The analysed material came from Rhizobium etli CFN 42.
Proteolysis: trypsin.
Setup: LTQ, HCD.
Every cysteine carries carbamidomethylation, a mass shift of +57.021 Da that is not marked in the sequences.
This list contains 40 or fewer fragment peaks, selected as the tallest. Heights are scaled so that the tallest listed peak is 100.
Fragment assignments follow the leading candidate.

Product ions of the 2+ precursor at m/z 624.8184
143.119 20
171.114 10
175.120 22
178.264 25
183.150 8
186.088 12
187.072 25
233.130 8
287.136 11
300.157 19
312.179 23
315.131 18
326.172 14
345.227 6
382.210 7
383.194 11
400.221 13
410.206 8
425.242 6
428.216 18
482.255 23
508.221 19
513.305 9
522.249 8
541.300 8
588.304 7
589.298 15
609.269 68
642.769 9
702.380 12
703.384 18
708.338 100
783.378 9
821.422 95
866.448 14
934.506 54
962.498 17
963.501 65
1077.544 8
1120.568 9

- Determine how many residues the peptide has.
  12 residues.

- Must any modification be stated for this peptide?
  No, none to report.

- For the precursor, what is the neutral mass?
  It comes to 1247.622 Da, via (m/z − 1.00728) × 2.

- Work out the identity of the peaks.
  175.120  y(1)+ +R
508.221  y(4)+ +SMD
609.269  y(5)+ +T
708.338  y(6)+ +V
821.422  y(7)+ +L
934.506  y(8)+ +L
1120.568  y(10)+ +GE
186.088  b(3)+ +GAG
315.131  b(4)+ +E
428.216  b(5)+ +L
541.300  b(6)+ +L
410.206  b(5)-H2O+
287.136  a(4)+
400.221  a(5)+
513.305  a(6)+
187.072  GE internal
300.157  GEL internal

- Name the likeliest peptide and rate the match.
  GAGELLVTSMDR, probability 99%
Further peaks fit a co-eluting peptide: GLNPYIEDVAR/2 at m/z 623.83, with b(2)+ 171.114, y(3)+ 345.227, b(4)+ 382.210, y(5)+ 589.298, y(6)+ 702.380, y(8)+ 962.498